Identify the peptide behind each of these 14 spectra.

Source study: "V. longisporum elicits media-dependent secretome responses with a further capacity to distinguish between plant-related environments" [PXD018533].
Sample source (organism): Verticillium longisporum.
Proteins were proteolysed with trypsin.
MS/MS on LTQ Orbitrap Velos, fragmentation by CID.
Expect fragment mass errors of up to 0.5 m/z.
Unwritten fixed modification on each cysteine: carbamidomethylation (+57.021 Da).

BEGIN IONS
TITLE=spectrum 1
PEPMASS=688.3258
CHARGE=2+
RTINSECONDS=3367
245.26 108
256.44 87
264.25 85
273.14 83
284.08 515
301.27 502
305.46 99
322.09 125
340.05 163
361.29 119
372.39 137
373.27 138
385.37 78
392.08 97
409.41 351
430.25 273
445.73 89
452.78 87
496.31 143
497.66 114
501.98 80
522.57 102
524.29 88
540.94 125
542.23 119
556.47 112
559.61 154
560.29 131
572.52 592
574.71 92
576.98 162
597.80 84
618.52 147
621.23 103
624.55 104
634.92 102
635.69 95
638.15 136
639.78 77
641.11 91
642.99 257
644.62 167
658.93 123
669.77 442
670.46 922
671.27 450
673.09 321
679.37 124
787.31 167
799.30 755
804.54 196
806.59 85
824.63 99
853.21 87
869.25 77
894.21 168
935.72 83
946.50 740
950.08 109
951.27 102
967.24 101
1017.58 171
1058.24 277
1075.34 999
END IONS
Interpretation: NWEFLNYSFR, probability 0.99
Theoretical neutral mass: 1374.6357 Da | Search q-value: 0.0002 | Observed mass: 1374.637 Da | Order not shown by the fragments: N1-W2, L5-N6, F9-R10
Fragment ions: y_2 = 322.09, y_3 = 409.41, y_4 = 572.52, y_6 = 799.30, y_7 = 946.50, y_8 = 1075.34, b_2 = 301.27, b_3 = 430.25, b_6 = 804.54, b_2-NH3 = 284.08, b_4-NH3 = 560.29, a_2 = 273.14, precursor-H2O(2+) = 679.37

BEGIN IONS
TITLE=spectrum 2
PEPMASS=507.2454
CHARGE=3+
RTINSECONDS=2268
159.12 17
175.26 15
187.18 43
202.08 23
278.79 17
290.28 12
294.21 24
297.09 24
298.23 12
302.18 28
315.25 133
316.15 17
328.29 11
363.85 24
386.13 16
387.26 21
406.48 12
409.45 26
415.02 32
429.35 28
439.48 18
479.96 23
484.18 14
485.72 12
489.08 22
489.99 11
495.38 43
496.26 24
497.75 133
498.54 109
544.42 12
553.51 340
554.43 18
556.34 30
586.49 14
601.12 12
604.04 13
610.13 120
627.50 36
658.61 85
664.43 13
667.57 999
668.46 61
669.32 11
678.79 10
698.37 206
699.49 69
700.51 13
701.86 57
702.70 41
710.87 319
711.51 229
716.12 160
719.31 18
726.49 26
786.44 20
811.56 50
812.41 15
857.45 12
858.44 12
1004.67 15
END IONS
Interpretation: VSDLTFMAVHEDR, probability 0.99
Theoretical neutral mass: 1518.7137 Da | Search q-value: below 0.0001 | Observed mass: 1518.714 Da | Order not shown by the fragments: T5-F6, A8-V9, H10-R13
Fragment ions: y_4 = 556.34, y_6 = 726.49, y_6(2+) = 363.85, y_7 = 857.45, y_7(2+) = 429.35, y_9(2+) = 553.51, y_10(2+) = 610.13, y_11(2+) = 667.57, y_12(2+) = 710.87, b_2 = 187.18, b_3 = 302.18, y_11-H2O(2+) = 658.61, y_12-H2O(2+) = 701.86, a_4 = 387.26

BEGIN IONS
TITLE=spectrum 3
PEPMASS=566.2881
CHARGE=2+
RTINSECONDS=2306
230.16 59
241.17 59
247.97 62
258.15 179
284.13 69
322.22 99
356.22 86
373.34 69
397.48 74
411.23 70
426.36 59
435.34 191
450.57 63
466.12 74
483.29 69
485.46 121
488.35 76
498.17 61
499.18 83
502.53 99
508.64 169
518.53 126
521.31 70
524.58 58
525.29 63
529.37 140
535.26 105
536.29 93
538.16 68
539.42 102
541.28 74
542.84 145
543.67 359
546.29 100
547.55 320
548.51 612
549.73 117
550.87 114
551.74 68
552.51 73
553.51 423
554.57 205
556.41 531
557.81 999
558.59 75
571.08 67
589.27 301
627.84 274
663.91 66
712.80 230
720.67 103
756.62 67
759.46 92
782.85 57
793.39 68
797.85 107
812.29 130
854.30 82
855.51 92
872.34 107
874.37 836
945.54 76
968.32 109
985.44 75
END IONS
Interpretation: WADGLAEEIK, probability 0.99
Theoretical neutral mass: 1130.5608 Da | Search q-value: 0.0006 | Observed mass: 1130.562 Da | Order not shown by the fragments: G4-L5, A6-E8
Fragment ions: y_5 = 589.27, y_7 = 759.46, y_8 = 874.37, y_9 = 945.54, b_2 = 258.15, b_8 = 872.34, b_9 = 985.44, b_5-H2O = 525.29, b_8-H2O = 854.30, a_2 = 230.16

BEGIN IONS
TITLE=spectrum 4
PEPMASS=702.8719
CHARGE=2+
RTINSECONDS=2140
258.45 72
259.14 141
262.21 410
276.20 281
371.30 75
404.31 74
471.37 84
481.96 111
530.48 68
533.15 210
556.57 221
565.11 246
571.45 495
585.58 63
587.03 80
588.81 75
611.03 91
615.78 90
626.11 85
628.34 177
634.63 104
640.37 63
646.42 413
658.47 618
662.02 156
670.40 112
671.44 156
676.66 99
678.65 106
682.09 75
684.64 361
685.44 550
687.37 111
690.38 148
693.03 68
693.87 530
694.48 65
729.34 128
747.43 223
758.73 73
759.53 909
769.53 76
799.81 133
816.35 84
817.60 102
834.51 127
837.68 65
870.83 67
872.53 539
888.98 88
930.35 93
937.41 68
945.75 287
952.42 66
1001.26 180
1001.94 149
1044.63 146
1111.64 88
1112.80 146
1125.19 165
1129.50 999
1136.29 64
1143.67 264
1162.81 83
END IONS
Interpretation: FQQEITSPLVDK, probability 0.99
Theoretical neutral mass: 1403.7296 Da | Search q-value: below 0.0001 | Observed mass: 1403.729 Da | Order not shown by the fragments: F1-Q2, P8-L9, D11-K12
Fragment ions: y_2 = 262.21, y_5 = 571.45, y_6 = 658.47, y_7 = 759.53, y_8 = 872.53, y_10 = 1129.50, b_2 = 276.20, b_3 = 404.31, b_4 = 533.15, b_5 = 646.42, b_6 = 747.43, b_7 = 834.51, b_9 = 1044.63, b_10 = 1143.67, y_6-H2O = 640.37, y_7-H2O(2+) = 371.30, y_10-H2O = 1111.64, b_2-NH3 = 259.14, b_5-H2O = 628.34, b_6-H2O = 729.34, precursor-H2O(2+) = 693.87

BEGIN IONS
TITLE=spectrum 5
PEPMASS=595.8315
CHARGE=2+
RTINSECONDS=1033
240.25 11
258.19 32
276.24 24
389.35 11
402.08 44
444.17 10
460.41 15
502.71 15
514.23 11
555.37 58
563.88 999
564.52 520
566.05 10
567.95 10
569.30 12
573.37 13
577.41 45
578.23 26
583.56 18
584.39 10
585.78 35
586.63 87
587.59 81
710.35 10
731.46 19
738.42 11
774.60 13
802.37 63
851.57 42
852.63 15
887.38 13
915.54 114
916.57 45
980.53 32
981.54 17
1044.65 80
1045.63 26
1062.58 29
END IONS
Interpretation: RLVSM(+15.99)QAIEK, probability 0.90
Theoretical neutral mass: 1189.6489 Da | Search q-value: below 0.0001 | Observed mass: 1189.648 Da | Order not shown by the fragments: R1-Q6
Fragment ions: y_2 = 276.24, y_3 = 389.35, b_6 = 731.46, b_7 = 802.37, b_8 = 915.54, b_9 = 1044.65, y_2-H2O = 258.19, precursor-H2O(2+) = 586.63, b_8 13C = 916.57, b_9 13C = 1045.63

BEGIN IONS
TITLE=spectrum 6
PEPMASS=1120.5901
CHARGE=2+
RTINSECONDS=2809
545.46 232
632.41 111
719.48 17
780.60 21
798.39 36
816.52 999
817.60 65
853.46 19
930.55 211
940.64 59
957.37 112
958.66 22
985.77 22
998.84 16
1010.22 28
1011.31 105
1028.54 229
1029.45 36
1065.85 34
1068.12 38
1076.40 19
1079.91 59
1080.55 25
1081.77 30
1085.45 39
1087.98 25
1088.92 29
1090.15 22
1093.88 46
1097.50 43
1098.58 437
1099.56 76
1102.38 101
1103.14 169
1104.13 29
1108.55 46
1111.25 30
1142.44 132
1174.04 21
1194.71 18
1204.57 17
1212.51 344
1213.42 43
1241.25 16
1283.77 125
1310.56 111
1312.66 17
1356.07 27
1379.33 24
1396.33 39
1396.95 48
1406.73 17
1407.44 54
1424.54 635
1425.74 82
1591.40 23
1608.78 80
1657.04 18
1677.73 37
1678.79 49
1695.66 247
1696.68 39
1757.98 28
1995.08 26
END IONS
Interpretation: NVIGVTM(+15.99)LLANPANPSSPTTAR, probability 0.99
Theoretical neutral mass: 2239.1631 Da | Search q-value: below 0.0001 | Observed mass: 2239.166 Da | Order not shown by the fragments: N1-V5, T6-L9, P12-A13, P15-S16, P18-T20, A21-R22
Fragment ions: y_5 = 545.46, y_6 = 632.41, y_8 = 816.52, y_9 = 930.55, y_11 = 1098.58, y_12 = 1212.51, y_13 = 1283.77, y_17 = 1757.98, b_9 = 957.37, b_10 = 1028.54, b_11 = 1142.44, b_13 = 1310.56, b_14 = 1424.54, b_16 = 1608.78, b_17 = 1695.66, b_20 = 1995.08, y_8-H2O = 798.39, y_11-H2O = 1080.55, b_9-NH3 = 940.64, b_10-NH3 = 1011.31, b_14-H2O = 1406.73, b_17-H2O = 1677.73, b_17-NH3 = 1678.79, y_8 13C = 817.60, b_10 13C = 1029.45, y_11 13C = 1099.56, y_12 13C = 1213.42, b_17 13C = 1696.68

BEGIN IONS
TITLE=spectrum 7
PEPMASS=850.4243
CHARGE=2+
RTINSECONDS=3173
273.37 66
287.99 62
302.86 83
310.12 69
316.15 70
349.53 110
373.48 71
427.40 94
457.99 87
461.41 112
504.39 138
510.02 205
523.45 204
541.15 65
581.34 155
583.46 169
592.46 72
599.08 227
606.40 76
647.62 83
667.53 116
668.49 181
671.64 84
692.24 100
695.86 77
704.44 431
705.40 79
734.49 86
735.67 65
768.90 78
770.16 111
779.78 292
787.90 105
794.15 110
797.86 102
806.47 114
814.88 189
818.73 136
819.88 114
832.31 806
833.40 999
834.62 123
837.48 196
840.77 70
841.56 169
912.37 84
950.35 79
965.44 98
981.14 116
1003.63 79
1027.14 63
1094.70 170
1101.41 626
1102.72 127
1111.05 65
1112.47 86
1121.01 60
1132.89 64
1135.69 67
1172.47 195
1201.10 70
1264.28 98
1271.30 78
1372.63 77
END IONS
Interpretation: EWIVAPTVEYMAYK, probability 0.90
Theoretical neutral mass: 1698.8327 Da | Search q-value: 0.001 | Observed mass: 1698.834 Da | Order not shown by the fragments: E1-W2, I3-V4, P6-A12, Y13-K14
Fragment ions: y_2 = 310.12, y_9 = 1101.41, y_10 = 1172.47, b_2 = 316.15, b_5 = 599.08, b_4-H2O = 510.02, b_5-H2O = 581.34, b_12-H2O = 1372.63, a_2 = 287.99, precursor-H2O(2+) = 841.56

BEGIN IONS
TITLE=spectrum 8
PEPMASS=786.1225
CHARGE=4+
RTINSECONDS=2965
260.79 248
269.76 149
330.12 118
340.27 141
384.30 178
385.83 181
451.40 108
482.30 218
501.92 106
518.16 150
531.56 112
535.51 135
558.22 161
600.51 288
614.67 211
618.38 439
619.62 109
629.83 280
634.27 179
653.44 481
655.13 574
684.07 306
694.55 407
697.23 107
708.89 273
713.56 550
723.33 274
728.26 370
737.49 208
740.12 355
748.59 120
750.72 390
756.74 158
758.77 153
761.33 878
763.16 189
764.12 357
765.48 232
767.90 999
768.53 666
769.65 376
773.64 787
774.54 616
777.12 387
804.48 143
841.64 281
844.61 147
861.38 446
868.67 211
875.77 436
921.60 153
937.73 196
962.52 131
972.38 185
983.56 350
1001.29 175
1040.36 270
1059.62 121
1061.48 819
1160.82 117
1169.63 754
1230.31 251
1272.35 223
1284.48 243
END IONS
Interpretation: HFVISCRPDLTVVDPDNEDAGWTDNIR, probability 0.90
Theoretical neutral mass: 3140.4622 Da | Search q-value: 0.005 | Observed mass: 3140.461 Da | Order not shown by the fragments: H1-V3, I4-V12, D14-N17, E18-D19, D24-R27
Fragment ions: y_5 = 618.38, y_6 = 804.48, y_7 = 861.38, b_3 = 384.30, b_12(2+) = 713.56, b_13(2+) = 763.16, b_17(2+) = 983.56, b_19(3+) = 737.49, b_20(3+) = 761.33, b_21(2+) = 1169.63, b_23(3+) = 875.77

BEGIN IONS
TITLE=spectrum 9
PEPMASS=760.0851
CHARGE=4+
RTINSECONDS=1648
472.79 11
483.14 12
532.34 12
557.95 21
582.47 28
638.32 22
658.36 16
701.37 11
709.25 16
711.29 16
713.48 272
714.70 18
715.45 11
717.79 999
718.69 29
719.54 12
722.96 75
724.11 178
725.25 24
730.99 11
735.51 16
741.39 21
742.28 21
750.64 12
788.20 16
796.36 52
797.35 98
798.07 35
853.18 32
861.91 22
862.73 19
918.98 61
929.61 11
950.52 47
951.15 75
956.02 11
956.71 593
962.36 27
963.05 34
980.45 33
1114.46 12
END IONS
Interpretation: VAPSCHGGYGGASNEFPADGTSPQM(+15.99)VYHK, probability 0.90
Theoretical neutral mass: 3036.3131 Da | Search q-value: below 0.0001 | Observed mass: 3036.311 Da | Order not shown by the fragments: V1-A2, P3-A12, P17-D19, G20-K29
Fragment ions: y_10(2+) = 582.47, y_13(2+) = 724.11, y_14(2+) = 797.35, y_15(2+) = 861.91, y_16(2+) = 918.98, y_17(2+) = 962.36, y_27(3+) = 956.71, b_12(2+) = 557.95, b_15(2+) = 722.96

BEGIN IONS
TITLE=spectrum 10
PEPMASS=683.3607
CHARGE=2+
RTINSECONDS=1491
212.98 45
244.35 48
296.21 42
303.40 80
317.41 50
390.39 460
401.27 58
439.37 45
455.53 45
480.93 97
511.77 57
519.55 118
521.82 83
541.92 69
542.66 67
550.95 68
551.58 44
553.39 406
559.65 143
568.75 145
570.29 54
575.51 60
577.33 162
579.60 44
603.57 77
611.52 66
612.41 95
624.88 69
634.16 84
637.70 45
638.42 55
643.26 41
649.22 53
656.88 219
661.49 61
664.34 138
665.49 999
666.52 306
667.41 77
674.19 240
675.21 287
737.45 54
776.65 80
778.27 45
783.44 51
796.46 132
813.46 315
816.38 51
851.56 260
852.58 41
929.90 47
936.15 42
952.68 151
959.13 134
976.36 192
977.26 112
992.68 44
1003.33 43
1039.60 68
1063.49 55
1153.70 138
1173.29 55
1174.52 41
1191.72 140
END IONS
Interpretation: VINSTNALYSQR, probability 0.99
Theoretical neutral mass: 1364.7048 Da | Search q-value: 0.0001 | Observed mass: 1364.707 Da | Order not shown by the fragments: A7-L8
Fragment ions: y_2 = 303.40, y_3 = 390.39, y_4 = 553.39, y_6 = 737.45, y_7 = 851.56, y_8 = 952.68, y_9 = 1039.60, y_10 = 1153.70, y_10(2+) = 577.33, y_11(2+) = 634.16, b_8 = 813.46, b_10 = 1063.49, b_11 = 1191.72, b_6-H2O = 611.52, b_6-NH3 = 612.41, b_8-NH3 = 796.46, y_7 13C = 852.58

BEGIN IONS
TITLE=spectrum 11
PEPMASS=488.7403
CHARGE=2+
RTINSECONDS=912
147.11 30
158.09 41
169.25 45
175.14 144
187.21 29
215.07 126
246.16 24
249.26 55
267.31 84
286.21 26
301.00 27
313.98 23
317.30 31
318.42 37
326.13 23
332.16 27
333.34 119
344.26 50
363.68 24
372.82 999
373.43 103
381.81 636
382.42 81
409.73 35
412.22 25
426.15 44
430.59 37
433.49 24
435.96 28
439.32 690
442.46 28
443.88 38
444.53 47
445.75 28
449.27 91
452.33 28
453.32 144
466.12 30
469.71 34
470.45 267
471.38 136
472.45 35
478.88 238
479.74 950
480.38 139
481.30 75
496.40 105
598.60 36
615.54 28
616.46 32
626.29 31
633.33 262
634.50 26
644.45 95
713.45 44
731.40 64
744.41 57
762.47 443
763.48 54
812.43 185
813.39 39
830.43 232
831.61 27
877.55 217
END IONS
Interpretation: VDEHYSVK, probability 0.99
Theoretical neutral mass: 975.4662 Da | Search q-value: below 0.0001 | Observed mass: 975.466 Da | Order not shown by the fragments: none
Fragment ions: y_1 = 147.11, y_3 = 333.34, y_4 = 496.40, y_5 = 633.33, y_5(2+) = 317.30, y_6 = 762.47, y_6(2+) = 381.81, y_7 = 877.55, y_7(2+) = 439.32, b_2 = 215.07, b_3 = 344.26, b_4 = 481.30, b_5 = 644.45, b_6 = 731.40, b_7 = 830.43, y_6-H2O = 744.41, y_6-H2O(2+) = 372.82, b_3-H2O = 326.13, b_5-H2O = 626.29, b_6-H2O = 713.45, b_7-H2O = 812.43, a_2 = 187.21, a_4 = 453.32, precursor-H2O(2+) = 479.74, y_5 13C = 634.50, y_6 13C = 763.48, b_7-H2O 13C = 813.39, b_7 13C = 831.61

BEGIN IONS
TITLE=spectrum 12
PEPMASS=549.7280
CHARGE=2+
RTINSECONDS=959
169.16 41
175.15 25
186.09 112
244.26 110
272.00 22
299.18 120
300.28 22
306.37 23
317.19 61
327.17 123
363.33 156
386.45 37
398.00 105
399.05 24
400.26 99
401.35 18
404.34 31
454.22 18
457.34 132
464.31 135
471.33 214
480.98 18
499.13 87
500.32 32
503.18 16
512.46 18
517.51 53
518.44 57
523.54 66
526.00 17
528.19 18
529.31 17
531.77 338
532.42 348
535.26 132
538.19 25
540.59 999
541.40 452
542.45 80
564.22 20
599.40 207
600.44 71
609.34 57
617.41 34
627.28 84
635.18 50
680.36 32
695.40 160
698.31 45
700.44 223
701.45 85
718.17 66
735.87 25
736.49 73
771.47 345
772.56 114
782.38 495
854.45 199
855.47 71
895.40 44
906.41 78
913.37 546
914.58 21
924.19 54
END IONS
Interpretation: GQMSCATGMR, probability 0.99
Theoretical neutral mass: 1097.4416 Da | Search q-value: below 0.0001 | Observed mass: 1097.441 Da | Order not shown by the fragments: G1-Q2, G8-M9
Fragment ions: y_1 = 175.15, y_3 = 363.33, y_4 = 464.31, y_5 = 535.26, y_6 = 695.40, y_7 = 782.38, y_8 = 913.37, y_8(2+) = 457.34, b_2 = 186.09, b_3 = 317.19, b_4 = 404.34, b_5 = 564.22, b_6 = 635.18, y_8-H2O = 895.40, b_2-NH3 = 169.16, b_3-H2O = 299.18, b_6-H2O = 617.41, b_9-H2O = 906.41, precursor-H2O(2+) = 540.59

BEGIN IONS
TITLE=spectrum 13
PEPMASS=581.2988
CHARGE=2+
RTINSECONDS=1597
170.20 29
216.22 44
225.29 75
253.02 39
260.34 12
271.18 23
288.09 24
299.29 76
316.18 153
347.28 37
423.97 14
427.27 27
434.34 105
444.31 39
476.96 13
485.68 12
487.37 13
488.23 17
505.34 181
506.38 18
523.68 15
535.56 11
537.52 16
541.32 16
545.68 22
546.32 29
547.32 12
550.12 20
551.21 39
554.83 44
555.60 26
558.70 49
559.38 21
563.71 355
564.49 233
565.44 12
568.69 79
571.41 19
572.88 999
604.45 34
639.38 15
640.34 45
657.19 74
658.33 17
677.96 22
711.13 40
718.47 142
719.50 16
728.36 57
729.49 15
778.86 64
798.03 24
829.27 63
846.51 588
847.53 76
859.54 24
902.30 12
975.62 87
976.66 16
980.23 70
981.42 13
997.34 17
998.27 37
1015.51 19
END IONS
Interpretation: WEQNVASSIK, probability 0.99
Theoretical neutral mass: 1160.5826 Da | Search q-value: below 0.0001 | Observed mass: 1160.583 Da | Order not shown by the fragments: S8-I9
Fragment ions: y_3 = 347.28, y_4 = 434.34, y_5 = 505.34, y_6 = 604.45, y_7 = 718.47, y_8 = 846.51, y_9 = 975.62, b_2 = 316.18, b_3 = 444.31, b_6 = 728.36, b_9 = 1015.51, b_3-NH3 = 427.27, b_5-NH3 = 640.34, a_2 = 288.09, y_5 13C = 506.38, y_7 13C = 719.50, b_6 13C = 729.49, y_8 13C = 847.53, y_9 13C = 976.66

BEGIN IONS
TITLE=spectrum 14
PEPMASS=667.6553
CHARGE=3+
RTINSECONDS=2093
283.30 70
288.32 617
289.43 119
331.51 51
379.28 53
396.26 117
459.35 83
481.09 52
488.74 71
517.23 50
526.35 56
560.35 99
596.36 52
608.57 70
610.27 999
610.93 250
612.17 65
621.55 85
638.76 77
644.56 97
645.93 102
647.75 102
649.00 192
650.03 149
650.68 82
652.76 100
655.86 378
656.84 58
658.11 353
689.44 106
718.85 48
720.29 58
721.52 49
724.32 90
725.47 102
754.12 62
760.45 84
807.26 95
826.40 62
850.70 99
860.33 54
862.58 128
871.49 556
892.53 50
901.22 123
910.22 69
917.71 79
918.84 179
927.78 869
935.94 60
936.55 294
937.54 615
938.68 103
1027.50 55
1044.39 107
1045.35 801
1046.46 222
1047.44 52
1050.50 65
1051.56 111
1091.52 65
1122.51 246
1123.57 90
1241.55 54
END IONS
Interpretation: AQTYQGASAFSEAETQAIK, probability 0.90
Theoretical neutral mass: 1999.9487 Da | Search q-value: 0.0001 | Observed mass: 1999.944 Da | Order not shown by the fragments: A1-A7, A9-F10, S11-E12, Q16-A17
Fragment ions: y_4 = 459.35, y_5 = 560.35, y_6 = 689.44, y_7 = 760.45, y_9(2+) = 488.74, b_7 = 720.29, b_8 = 807.26, b_12 = 1241.55, b_12(2+) = 621.55, b_17(2+) = 871.49, b_18(2+) = 927.78, y_17-H2O(2+) = 892.53, b_9-H2O = 860.33, b_13-H2O(2+) = 647.75, b_17-H2O(2+) = 862.58, b_18-H2O(2+) = 918.84